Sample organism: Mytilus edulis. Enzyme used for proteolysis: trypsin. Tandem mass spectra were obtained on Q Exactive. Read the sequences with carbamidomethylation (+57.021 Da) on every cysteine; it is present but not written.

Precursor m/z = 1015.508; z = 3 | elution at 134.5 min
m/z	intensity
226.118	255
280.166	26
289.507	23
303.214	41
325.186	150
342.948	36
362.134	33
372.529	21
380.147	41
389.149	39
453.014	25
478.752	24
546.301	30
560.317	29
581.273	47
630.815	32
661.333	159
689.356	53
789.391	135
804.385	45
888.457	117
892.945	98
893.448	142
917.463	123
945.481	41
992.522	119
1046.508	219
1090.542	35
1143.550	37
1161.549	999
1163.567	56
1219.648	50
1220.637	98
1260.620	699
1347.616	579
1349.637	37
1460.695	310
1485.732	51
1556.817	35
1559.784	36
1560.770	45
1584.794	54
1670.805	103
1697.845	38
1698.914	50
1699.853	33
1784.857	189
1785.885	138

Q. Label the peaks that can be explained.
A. 226.12 int. PQ, 303.21 y2, 325.19 int. VPQ, 546.30 b4, 560.32 y4, 581.27 b10²⁺, 630.82 b11²⁺, 661.33 b5, 689.36 y5, 789.39 b6, 804.39 y6, 888.46 b7, 892.95 y14²⁺, 893.45 y14²⁺ iso1, 917.46 y7, 945.48 b8, 1046.51 b9, 1143.55 b10-H2O, 1161.55 b10, 1260.62 b11, 1347.62 y10, 1460.70 y11, 1485.73 b13, 1559.78 y12, 1584.79 b14, 1670.81 y13-NH3, 1784.86 y14

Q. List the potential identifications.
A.
* RFLEDQVGTDVPQVIWDELDEQEKR	confident, 99%

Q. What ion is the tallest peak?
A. The ion observed at m/z 1161.549 is b10. It represents the first 10 residues (RFLEDQVGTD), charge 1+.